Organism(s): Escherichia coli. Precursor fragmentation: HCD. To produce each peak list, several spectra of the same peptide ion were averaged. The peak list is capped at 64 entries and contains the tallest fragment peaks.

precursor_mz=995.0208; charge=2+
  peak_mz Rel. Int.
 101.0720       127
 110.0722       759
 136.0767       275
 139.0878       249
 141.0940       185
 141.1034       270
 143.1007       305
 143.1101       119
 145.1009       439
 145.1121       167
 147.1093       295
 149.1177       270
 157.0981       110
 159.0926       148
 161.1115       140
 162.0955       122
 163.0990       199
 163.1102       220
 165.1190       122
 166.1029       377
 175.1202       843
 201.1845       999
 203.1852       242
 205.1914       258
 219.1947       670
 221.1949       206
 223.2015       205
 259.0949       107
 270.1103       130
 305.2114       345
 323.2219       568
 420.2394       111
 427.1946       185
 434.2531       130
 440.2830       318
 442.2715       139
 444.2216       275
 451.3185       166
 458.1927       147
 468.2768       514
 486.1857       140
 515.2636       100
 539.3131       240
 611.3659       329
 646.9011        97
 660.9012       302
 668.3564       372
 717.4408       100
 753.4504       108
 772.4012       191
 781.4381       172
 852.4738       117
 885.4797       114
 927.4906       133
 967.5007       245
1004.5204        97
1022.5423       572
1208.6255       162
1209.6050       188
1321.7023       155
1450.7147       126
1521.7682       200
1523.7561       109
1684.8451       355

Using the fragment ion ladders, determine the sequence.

The precursor m/z of 995.0208 at charge 2+ translates to a neutral mass of 1988.027 Da.

For the y series, read from the C-terminus and start from water plus a proton (19.018):
y1 175.1202: +156.1024 = R
y? 444.2216: +269.1014 = a gap, not read here
y? 515.2636: +71.0420 = A
y? 772.4012: +257.1376 = a gap consistent with R + T
y? 885.4797: +113.0785 = L/I
y? 1022.5423: +137.0626 = H
y? 1208.6255: +186.0832 = a gap consistent with W, or A + D, or E + G, or S + V
y? 1321.7023: +113.0768 = L/I
y? 1521.7682: +200.0659 = a gap consistent with A + E, or C + P
MH+ - last y ion: 467.27 = Y with the terminal +304.21

b fragments, read from the N-terminus, starting with one proton (1.007):
b1 468.2768: +467.2695 = Y with the terminal +304.21
b2 539.3131: +71.0363 = A
b3 668.3564: +129.0433 = E
b4 781.4381: +113.0817 = L/I
b5 852.4738: +71.0357 = A
b6 967.5007: +115.0269 = D

Combined: [iTRAQ8plex]-YAELADHL[257.1376]A[269.1014]R. These steps give only the mass of each gap. Leu and Ile weigh the same, so both are written L.

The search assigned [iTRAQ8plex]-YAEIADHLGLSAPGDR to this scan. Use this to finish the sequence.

257.1376 Da is GLS, whose residues add up to 257.138.
269.1014 Da is PGD, whose residues add up to 269.101.
Total: 1988.027 Da calculated, 1988.027 Da from the precursor.

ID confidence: firm
What each peak is: Imm-H at 110.0722 | Imm-Y at 136.0767 | y1 at 175.1202 | internal PGD at 270.1103 | whole tag at 305.2114 | y4-NH3 at 427.1946 | a1 at 440.2830 | y4 at 444.2216 | b1 at 468.2768 | y5 at 515.2636 | b2 at 539.3131 | b3 at 668.3564 | a4 at 753.4504 | y8 at 772.4012 | b4 at 781.4381 | b5 at 852.4738 | y9 at 885.4797 | b6 at 967.5007 | y10-H2O at 1004.5204 | y10 at 1022.5423 | y12 at 1208.6255 | y13 at 1321.7023 | y14 at 1450.7147 | y15 at 1521.7682